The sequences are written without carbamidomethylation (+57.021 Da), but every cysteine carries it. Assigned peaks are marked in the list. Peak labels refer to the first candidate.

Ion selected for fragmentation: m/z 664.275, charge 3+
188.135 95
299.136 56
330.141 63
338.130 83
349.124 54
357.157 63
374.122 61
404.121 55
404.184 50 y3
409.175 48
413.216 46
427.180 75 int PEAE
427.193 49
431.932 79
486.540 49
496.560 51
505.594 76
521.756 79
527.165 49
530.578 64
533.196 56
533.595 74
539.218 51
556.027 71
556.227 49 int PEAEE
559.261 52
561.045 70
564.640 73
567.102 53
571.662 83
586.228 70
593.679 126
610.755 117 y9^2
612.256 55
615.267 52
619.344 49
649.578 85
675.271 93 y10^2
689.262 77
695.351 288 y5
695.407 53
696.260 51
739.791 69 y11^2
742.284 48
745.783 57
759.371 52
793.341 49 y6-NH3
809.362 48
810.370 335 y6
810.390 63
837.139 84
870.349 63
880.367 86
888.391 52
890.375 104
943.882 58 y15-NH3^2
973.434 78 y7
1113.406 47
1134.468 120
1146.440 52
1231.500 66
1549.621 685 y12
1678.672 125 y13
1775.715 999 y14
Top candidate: SQPEAEESCYDKYNDR (confidence 0.99)
Modified residues: only the fixed ones; Theoretical neutral mass: 1989.8010 Da; Share of listed intensity explained: 49%; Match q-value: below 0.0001

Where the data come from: The sample was digested using trypsin. Instrument | timsTOF Pro.